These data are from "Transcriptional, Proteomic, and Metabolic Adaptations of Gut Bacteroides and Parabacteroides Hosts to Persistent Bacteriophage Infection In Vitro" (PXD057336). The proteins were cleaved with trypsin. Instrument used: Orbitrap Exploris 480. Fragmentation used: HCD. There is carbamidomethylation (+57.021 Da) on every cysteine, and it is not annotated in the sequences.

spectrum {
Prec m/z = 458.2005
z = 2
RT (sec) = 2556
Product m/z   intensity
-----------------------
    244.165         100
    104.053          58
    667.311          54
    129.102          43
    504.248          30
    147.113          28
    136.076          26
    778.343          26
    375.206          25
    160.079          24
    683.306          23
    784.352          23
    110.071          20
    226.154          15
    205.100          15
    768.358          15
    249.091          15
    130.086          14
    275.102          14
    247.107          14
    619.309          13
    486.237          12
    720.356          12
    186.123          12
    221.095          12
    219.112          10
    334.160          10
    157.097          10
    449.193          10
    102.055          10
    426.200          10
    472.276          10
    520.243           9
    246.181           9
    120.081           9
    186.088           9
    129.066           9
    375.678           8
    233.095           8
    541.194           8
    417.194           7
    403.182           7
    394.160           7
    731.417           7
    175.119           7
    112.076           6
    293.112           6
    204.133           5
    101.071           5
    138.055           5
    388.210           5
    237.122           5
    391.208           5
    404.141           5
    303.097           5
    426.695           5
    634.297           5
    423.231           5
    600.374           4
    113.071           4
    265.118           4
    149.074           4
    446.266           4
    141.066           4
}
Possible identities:
#1 M[Oxidation]TYEMPK (almost certain, 99%)
PTMs: oxidation on M1 | Precursor mass error: -1.5 ppm | Precursor neutral mass: 914.386 Da
Matched peaks: E immonium 102.055; M immonium 104.053; y1-H2O 129.102; y1-NH3 130.086; Y immonium 136.076; y1 147.113; a2 221.095; y2-H2O 226.154; TY-CO internal 237.122; y2 244.165; TY-H2O internal 247.107; b2 249.091; TY internal 265.118; YE-H2O internal 275.102; YE internal 293.112; y5++ 334.160; y3 375.206; y6-H2O++ 375.678; TYE internal 394.160; precursor-CH4SO++ 426.200; precursor-H2O++ 449.193; y4-H2O 486.237; y4 504.248; b4 541.194; y5 667.311; y6 768.358